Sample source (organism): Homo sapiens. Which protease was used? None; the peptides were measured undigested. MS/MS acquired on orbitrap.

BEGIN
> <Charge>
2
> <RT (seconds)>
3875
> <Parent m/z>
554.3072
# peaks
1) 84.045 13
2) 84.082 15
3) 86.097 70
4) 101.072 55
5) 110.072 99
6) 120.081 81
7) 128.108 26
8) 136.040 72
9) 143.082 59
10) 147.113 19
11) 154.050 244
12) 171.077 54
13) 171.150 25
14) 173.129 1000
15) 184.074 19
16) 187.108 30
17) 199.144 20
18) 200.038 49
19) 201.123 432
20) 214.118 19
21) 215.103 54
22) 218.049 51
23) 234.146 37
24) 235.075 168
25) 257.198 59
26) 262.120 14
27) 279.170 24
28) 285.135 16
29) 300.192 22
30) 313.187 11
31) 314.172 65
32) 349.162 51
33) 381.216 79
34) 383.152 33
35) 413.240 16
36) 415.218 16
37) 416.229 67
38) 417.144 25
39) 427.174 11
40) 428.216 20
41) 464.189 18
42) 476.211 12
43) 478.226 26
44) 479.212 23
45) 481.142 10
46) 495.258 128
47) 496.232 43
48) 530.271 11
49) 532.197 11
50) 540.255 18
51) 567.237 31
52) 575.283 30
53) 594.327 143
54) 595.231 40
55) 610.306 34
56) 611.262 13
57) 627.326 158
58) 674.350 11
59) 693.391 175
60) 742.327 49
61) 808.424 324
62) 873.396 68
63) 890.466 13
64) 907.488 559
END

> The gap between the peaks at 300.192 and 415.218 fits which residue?
The peaks are 115.026 apart, matching aspartate (D) with residue mass 115.027.

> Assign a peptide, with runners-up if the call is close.
TVVDVVNFSK (confidence 99%)

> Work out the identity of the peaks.
84.08 [imm K-NH3] | 120.08 [imm F] | 147.11 [y1] | 171.15 [int(VV-CO)] | 173.13 [a2] | 187.11 [int(VD-CO)] | 199.14 [int(VV)] | 201.12 [b2] | 214.12 [int(VN)] | 215.10 [int(VD)] | 234.15 [y2] | 262.12 [int(NF)] | 300.19 [b3] | 313.19 [int(VVN)] | 314.17 [int(VVD)] | 381.22 [y3] | 413.24 [int(VVDV)] | 415.22 [b4] | 428.22 [int(DVVN)] | 478.23 [y4-NH3] | 495.26 [y4] | 594.33 [y5] | 693.39 [y6] | 808.42 [y7] | 890.47 [y8-NH3] | 907.49 [y8]
Probable second peptide in the scan: SM[Oxidation]MDPNHFL (2+), giving 235.08 [b2] | 279.17 [y2] | 416.23 [y3] | 481.14 [b4] | 530.27 [y4] | 627.33 [y5] | 873.40 [y7]